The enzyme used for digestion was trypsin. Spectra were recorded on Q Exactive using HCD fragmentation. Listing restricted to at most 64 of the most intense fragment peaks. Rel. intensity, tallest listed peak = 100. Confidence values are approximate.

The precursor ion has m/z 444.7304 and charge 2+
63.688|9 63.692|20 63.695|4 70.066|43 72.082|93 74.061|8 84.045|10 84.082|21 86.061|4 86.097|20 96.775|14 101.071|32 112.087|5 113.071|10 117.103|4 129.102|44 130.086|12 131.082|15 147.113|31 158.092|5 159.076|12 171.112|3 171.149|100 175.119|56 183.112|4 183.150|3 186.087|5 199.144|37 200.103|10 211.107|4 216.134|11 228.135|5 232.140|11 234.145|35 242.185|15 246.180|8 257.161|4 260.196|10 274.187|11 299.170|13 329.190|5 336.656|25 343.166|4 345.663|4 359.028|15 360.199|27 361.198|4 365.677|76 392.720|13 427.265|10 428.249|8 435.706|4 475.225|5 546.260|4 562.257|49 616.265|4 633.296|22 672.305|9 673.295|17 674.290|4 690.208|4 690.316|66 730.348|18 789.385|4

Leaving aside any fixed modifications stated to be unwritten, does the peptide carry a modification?
No, none to report.

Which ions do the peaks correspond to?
[(72.08, "Imm-V"), (84.05, "Imm-Q-17"), (101.07, "Imm-Q"), (112.09, "Imm-R-17"), (158.09, "y1-17"), (171.15, "a2"), (175.12, "y1"), (186.09, "internal-QG"), (199.14, "b2"), (228.14, "internal-VQ"), (232.14, "y2"), (336.66, "y6-18(2+)"), (345.66, "y6(2+)"), (360.20, "y3"), (475.23, "y4"), (562.26, "y5"), (672.31, "y6-18"), (673.30, "y6-17"), (690.32, "y6"), (789.39, "y7")]

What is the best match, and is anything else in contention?
VVQSDQGR 0.99

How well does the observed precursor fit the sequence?
+0.2 ppm, based on a calculated m/z of 444.7303.

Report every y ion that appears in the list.
y1, y2, y3, y4, y5, y6 and y7.